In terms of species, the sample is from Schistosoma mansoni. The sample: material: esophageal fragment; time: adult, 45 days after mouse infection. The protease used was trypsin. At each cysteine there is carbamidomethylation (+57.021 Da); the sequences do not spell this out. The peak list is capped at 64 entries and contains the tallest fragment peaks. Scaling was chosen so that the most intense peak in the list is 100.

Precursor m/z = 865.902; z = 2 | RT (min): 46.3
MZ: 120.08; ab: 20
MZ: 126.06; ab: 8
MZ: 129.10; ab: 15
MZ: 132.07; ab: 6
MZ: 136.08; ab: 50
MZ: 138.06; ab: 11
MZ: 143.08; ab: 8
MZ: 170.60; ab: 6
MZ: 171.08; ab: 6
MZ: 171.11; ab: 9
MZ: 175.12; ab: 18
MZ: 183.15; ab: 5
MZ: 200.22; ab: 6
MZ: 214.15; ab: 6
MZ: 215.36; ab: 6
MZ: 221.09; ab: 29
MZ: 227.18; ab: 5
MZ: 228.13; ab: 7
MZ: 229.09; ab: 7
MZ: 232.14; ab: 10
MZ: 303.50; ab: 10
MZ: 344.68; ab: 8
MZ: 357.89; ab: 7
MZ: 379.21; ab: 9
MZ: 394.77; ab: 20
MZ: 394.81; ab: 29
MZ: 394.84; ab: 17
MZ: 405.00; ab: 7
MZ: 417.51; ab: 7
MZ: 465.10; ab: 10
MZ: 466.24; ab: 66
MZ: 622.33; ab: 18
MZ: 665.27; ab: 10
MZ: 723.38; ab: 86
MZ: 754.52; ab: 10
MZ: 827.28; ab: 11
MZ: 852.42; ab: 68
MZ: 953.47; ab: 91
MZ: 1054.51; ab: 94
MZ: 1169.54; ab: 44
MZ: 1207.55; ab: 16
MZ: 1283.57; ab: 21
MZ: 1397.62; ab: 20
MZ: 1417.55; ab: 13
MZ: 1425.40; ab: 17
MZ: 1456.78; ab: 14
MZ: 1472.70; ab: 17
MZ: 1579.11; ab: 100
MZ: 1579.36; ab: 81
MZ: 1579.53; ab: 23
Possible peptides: {"YGLNNDTTETGVSFGR": 0.99}
Molecular formula: C73H111N21O28
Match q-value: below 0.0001
Neutral mass: 1729.789 Da
Residues whose order the peaks leave open: Y1-G2, G11-V12
Marked peaks: 120.08 -> F immonium, 136.08 -> Y immonium, 171.11 -> GL internal, 175.12 -> y1, 221.09 -> b2, 228.13 -> LN internal, 229.09 -> NN internal, 232.14 -> y2, 379.21 -> y3, 466.24 -> y4, 622.33 -> y6, 723.38 -> y7, 852.42 -> y8, 953.47 -> y9, 1054.51 -> y10, 1169.54 -> y11, 1283.57 -> y12, 1397.62 -> y13